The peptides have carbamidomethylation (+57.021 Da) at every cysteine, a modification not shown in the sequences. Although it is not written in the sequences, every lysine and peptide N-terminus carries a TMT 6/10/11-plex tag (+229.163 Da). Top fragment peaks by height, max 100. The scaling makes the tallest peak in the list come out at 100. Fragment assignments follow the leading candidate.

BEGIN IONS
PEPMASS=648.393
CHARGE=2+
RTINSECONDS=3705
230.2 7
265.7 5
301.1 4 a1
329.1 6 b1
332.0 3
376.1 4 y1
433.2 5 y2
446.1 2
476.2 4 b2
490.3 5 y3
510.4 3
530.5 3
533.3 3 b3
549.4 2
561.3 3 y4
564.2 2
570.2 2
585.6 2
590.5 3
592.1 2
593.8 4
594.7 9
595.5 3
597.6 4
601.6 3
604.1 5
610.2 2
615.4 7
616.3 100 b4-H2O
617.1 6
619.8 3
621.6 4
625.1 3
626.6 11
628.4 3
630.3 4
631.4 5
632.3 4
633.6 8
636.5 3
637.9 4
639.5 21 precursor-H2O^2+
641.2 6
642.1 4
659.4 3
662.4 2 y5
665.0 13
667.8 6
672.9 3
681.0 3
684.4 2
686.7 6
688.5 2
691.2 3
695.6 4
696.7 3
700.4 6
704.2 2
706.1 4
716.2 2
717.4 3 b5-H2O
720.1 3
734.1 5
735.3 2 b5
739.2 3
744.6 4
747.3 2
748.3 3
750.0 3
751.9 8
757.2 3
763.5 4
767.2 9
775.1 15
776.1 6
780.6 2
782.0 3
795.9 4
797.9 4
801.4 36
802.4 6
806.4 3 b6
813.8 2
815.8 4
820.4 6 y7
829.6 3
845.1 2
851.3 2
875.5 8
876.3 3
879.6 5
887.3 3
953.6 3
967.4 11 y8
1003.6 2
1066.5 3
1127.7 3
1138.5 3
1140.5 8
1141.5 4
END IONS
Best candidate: VFGTTAGGK 0.99
Mods: only the fixed ones | Calculated monoisotopic mass: 1294.7651 Da | Protein match: Hamartin (TSC1, Q92574) | Residues: 376-384 | Organism: Homo sapiens | Residues whose order the peaks leave open: none

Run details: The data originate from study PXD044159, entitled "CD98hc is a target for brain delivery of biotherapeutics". Sample species: Homo sapiens. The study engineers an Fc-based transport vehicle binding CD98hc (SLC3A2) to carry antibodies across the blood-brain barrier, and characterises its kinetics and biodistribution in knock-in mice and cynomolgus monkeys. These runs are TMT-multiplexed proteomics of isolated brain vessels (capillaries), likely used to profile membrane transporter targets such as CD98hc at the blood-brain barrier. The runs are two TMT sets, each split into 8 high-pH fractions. Proteolysis: trypsin. The spectra come from Orbitrap Fusion, and fragmentation was by CID. Fragment masses are of low resolution, good to about 0.5 m/z.